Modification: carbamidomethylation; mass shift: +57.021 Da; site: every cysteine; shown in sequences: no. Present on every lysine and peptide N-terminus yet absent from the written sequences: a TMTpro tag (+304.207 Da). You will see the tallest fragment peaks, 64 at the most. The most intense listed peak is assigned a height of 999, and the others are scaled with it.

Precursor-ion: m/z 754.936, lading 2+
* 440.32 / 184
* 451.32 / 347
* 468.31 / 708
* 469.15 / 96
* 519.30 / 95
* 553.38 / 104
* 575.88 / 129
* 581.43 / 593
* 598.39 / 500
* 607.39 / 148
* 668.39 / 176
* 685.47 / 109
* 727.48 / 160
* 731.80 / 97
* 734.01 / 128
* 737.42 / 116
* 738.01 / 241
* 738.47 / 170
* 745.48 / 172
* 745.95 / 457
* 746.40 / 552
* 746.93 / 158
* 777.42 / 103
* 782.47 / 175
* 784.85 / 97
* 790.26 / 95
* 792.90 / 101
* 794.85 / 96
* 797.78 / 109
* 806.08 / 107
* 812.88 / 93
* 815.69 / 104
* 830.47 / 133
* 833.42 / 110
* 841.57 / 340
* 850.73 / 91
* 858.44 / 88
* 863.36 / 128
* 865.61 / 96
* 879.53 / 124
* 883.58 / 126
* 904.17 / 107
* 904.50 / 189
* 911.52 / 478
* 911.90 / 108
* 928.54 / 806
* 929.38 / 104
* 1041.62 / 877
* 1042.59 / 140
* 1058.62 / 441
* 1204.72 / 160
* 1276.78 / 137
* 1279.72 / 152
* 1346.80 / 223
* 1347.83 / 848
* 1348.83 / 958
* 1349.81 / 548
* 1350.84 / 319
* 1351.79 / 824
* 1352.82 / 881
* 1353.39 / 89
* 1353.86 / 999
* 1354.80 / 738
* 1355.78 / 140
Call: YISNEFK
Conf.: 99%
Mods: only the fixed ones
Theoretical neutral mass: 1507.8532 Da
Bonds covered: 6 of 6
Observed mass: 1507.857 Da
Marked peaks:
* 440.32 / 184 a1
* 451.32 / 347 y1
* 468.31 / 708 b1
* 469.15 / 96 b1 isotope
* 519.30 / 95 n/a
* 553.38 / 104 a2
* 575.88 / 129 n/a
* 581.43 / 593 b2
* 598.39 / 500 y2
* 607.39 / 148 n/a
* 668.39 / 176 b3
* 685.47 / 109 n/a
* 727.48 / 160 y3
* 731.80 / 97 n/a
* 734.01 / 128 n/a
* 737.42 / 116 n/a
* 738.01 / 241 n/a
* 738.47 / 170 n/a
* 745.48 / 172 n/a
* 745.95 / 457 prec-H2O++
* 746.40 / 552 n/a
* 746.93 / 158 n/a
* 777.42 / 103 n/a
* 782.47 / 175 b4
* 784.85 / 97 n/a
* 790.26 / 95 n/a
* 792.90 / 101 n/a
* 794.85 / 96 n/a
* 797.78 / 109 n/a
* 806.08 / 107 n/a
* 812.88 / 93 n/a
* 815.69 / 104 n/a
* 830.47 / 133 n/a
* 833.42 / 110 n/a
* 841.57 / 340 y4
* 850.73 / 91 n/a
* 858.44 / 88 n/a
* 863.36 / 128 n/a
* 865.61 / 96 n/a
* 879.53 / 124 n/a
* 883.58 / 126 n/a
* 904.17 / 107 n/a
* 904.50 / 189 n/a
* 911.52 / 478 b5
* 911.90 / 108 n/a
* 928.54 / 806 y5
* 929.38 / 104 y5 isotope
* 1041.62 / 877 y6
* 1042.59 / 140 y6 isotope
* 1058.62 / 441 b6
* 1204.72 / 160 n/a
* 1276.78 / 137 n/a
* 1279.72 / 152 n/a
* 1346.80 / 223 n/a
* 1347.83 / 848 n/a
* 1348.83 / 958 n/a
* 1349.81 / 548 n/a
* 1350.84 / 319 n/a
* 1351.79 / 824 n/a
* 1352.82 / 881 n/a
* 1353.39 / 89 n/a
* 1353.86 / 999 n/a
* 1354.80 / 738 n/a
* 1355.78 / 140 n/a

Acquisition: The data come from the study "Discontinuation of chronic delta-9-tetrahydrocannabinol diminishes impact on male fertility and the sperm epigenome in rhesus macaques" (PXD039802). Derived from Macaca mulatta. Conditions of this sample: run type: fraction series; material: seminal fluid; mixed conditions: pre-THC, moderate THC, heavy THC and post-discontinuation samples plus pooled reference. Digest: trypsin. Acquired on Orbitrap Fusion. The fragment scans are low resolution (about ±0.5 m/z).